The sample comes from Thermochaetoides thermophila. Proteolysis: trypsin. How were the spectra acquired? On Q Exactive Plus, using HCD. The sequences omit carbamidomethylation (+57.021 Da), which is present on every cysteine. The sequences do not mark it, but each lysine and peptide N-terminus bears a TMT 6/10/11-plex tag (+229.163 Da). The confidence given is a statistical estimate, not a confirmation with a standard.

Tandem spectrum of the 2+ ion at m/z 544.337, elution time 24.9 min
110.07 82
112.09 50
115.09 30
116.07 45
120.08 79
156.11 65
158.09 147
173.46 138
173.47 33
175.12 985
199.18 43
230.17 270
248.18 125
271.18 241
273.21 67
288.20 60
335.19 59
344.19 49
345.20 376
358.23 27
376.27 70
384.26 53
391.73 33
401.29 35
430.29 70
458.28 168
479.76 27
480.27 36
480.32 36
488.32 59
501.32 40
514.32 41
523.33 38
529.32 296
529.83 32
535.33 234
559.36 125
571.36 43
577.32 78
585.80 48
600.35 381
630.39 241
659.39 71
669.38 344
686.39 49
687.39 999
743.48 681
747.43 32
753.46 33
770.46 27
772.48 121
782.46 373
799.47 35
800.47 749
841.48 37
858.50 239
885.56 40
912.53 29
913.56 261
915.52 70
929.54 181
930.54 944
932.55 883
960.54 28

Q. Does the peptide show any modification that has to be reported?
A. The answer is no.

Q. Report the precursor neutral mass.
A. Evaluating 2 × (m/z − 1.00728) gives 1086.659 Da.

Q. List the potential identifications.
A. DLAASLLR
Posterior probability: 99%

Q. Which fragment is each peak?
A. {"imm R-17": 112.09, "y1-17": 158.09, "y1": 175.12, "cleaved tag": 230.17, "y2-17": 271.18, "y2": 288.20, "b1": 345.20, "y3-17": 384.26, "y3": 401.29, "a2": 430.29, "b2": 458.28, "y4": 488.32, "a3": 501.32, "b3": 529.32, "parent-18^2": 535.33, "y5": 559.36, "b4": 600.35, "y6": 630.39, "a5": 659.39, "b5-18": 669.38, "b5": 687.39, "y7": 743.48, "a6": 772.48, "b6-18": 782.46, "b6": 800.47, "a7": 885.56, "b7": 913.56}

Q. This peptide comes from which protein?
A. Mitochondrial exoribonuclease II-like protein (CTHT_0059740, G0SEU5, Chaetomium thermophilum), residues 291 to 298.

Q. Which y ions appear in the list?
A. y1, y2, y3, y4, y5, y6 and y7.